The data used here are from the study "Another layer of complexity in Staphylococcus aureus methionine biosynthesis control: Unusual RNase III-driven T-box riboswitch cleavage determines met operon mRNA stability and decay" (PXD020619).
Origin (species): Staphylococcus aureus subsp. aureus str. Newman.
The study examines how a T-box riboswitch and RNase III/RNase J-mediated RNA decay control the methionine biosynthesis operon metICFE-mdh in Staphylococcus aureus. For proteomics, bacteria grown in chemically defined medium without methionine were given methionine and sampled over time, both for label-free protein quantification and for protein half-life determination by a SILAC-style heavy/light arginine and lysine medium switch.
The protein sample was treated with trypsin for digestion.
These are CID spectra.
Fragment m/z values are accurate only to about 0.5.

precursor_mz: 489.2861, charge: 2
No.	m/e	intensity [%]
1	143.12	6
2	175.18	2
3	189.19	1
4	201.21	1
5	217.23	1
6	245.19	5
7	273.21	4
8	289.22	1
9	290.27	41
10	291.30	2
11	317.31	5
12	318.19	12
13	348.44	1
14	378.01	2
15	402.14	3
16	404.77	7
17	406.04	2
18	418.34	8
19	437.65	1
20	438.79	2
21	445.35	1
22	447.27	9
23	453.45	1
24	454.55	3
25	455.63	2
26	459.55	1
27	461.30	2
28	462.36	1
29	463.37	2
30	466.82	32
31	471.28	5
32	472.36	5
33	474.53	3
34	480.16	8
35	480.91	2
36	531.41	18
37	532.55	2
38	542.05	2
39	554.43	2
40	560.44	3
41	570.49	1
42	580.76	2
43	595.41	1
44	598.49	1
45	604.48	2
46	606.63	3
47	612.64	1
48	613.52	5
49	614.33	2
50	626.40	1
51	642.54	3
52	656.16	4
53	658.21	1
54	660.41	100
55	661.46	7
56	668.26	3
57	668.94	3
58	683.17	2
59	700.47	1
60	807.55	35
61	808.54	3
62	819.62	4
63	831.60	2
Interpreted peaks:
  143.12 a1
  290.27 a2
  317.31 y3
  318.19 b2
  418.34 y4
  447.27 b3
  480.16 precursor-H2O^2
  531.41 y5
  532.55 y5 iso1
  560.44 b4
  642.54 y6-H2O
  660.41 y6
  661.46 b5
  807.55 y7
  808.54 y7 iso1
Likeliest peptide: [Carbamidomethyl]-LFEITGLK (confidence 80%)
Neutral mass: 976.558 Da